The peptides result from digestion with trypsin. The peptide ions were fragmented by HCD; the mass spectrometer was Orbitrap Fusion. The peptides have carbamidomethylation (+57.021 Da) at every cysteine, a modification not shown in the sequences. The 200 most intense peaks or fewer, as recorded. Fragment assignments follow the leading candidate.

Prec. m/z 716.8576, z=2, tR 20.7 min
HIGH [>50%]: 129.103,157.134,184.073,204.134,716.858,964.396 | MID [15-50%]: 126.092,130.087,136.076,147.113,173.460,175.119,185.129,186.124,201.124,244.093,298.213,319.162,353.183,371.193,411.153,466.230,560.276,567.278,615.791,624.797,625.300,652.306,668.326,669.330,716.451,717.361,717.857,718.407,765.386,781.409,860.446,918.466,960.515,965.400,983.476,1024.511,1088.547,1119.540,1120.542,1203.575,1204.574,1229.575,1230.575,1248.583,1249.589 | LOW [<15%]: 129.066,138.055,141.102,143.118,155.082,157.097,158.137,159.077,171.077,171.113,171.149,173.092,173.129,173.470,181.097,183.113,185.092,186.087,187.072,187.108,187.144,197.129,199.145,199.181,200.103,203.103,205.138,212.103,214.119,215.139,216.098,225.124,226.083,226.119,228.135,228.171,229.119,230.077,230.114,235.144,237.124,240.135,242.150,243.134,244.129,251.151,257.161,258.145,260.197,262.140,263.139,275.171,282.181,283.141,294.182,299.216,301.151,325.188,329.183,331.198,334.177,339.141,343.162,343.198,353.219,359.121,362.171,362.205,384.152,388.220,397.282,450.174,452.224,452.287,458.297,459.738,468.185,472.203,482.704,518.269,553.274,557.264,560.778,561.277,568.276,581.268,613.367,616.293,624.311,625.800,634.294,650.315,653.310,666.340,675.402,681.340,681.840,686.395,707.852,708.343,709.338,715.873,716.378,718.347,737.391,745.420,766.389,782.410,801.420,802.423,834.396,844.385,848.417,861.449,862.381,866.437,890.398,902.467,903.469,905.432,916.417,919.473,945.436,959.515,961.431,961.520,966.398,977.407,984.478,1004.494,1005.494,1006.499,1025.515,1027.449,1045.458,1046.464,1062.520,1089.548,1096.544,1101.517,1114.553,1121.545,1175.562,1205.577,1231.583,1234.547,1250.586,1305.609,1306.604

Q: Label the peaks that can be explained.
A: 129.10 y1-H2O, 130.09 y1-NH3, 147.11 y1, 157.13 a2, 158.14 a2 isotope, 159.08 internal EG-CO, 185.09 internal TT-H2O, 185.13 b2, 186.12 y2-H2O, 187.07 internal EG, 187.11 y2-NH3, 187.14 internal IT-CO, 197.13 internal IT-H2O, 203.10 internal TT, 204.13 y2, 205.14 y2 isotope, 215.14 internal IT, 225.12 internal LE-H2O, 226.08 internal EGG-H2O, 243.13 internal LE, 244.09 internal EGG, 251.15 internal HI, 301.15 y3-H2O, 319.16 y3, 339.14 internal GGSH, 343.20 a4, 353.18 b4-H2O, 371.19 b4, 459.74 y8++, 466.23 y4, 560.28 y11++, 560.78 y11++ isotope, 561.28 y11++ 2nd isotope, 567.28 y5, 615.79 y12-H2O++, 616.29 y12-H2O++ isotope, 624.31 a7, 624.80 y12++, 625.30 y12++ isotope, 625.80 y12++ 2nd isotope, 634.29 b7-H2O, 650.32 y6-H2O, 652.31 b7, 653.31 b7 isotope, 668.33 y6, 669.33 y6 isotope, 681.34 y13++, 681.84 y13++ isotope, 707.85 p-H2O++, 708.34 p-NH3++, 716.86 p++, 717.36 p++ isotope, 717.86 p++ 2nd isotope, 737.39 a8, 765.39 b8, 766.39 b8 isotope, 781.41 y7, 782.41 y7 isotope, 866.44 b9, 918.47 y8, 919.47 y8 isotope, 1062.52 y10, 1096.54 b11-H2O, 1114.55 b11, 1119.54 y11, 1120.54 y11 isotope, 1121.55 y11 2nd isotope, 1229.58 b12, 1230.58 y12-H2O, 1231.58 y12-H2O isotope, 1248.58 y12, 1249.59 y12 isotope, 1250.59 y12 2nd isotope

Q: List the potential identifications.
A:
* ALEGGSHITTFDGK | 0.99

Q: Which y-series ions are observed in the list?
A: y1, y2, y3, y4, y5, y6, y7, y8, y10, y11, y12 and y13.

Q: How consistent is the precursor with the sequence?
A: That is an error of +0.9 ppm, since the calculated m/z is 716.8570.

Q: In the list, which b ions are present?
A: b2, b4, b7, b8, b9, b11 and b12.